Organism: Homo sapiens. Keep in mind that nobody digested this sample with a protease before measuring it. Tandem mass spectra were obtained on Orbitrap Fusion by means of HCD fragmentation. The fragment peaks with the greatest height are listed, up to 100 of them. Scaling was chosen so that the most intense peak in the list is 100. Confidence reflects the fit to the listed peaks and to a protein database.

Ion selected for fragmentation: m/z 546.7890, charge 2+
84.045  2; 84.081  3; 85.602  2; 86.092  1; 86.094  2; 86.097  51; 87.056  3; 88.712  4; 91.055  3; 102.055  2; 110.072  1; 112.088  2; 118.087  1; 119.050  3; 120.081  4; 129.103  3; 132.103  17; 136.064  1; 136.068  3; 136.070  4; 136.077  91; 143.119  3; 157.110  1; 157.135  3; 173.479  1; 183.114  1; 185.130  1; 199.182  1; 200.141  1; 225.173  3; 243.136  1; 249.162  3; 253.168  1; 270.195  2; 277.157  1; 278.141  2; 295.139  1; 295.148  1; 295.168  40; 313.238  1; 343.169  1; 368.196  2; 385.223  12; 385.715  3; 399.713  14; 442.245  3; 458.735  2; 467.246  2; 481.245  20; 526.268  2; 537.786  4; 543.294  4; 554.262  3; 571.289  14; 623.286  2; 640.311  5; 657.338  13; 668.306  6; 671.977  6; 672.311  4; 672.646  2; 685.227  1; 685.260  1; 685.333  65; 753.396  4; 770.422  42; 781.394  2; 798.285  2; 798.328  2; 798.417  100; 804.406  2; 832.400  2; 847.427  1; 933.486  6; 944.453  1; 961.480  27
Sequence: RLDGENIYI
Confidence: very strong
Competing matches: -
Modifications: none
Molecular formula: C48H77N13O16
Calculated mass: 1091.5611 Da
Error: +2.1 ppm
Explained intensity: 84%
Backbone bonds with an ion: 7 of 8
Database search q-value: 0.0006
Protein match: Protein 4.1 (EPB41, P11171)
Protein positions: 653-661
Annotation: 84.05 = immonium E-H2O; 86.10 = immonium L/I; 87.06 = immonium N; 102.06 = immonium E; 112.09 = immonium R-NH3; 132.10 = y1; 136.08 = immonium Y; 253.17 = b2-NH3; 270.20 = b2; 277.16 = y2-H2O; 295.17 = y2; 343.17 = b6²⁺; 368.20 = b3-NH3; 385.22 = b3; 399.71 = b7²⁺; 442.25 = b4; 481.25 = b8²⁺; 537.79 = p-H2O²⁺; 543.29 = a5; 554.26 = b5-NH3; 571.29 = b5; 657.34 = a6; 668.31 = b6-NH3; 685.33 = b6; 770.42 = a7; 781.39 = b7-NH3; 798.42 = b7; 933.49 = a8; 944.45 = b8-NH3; 961.48 = b8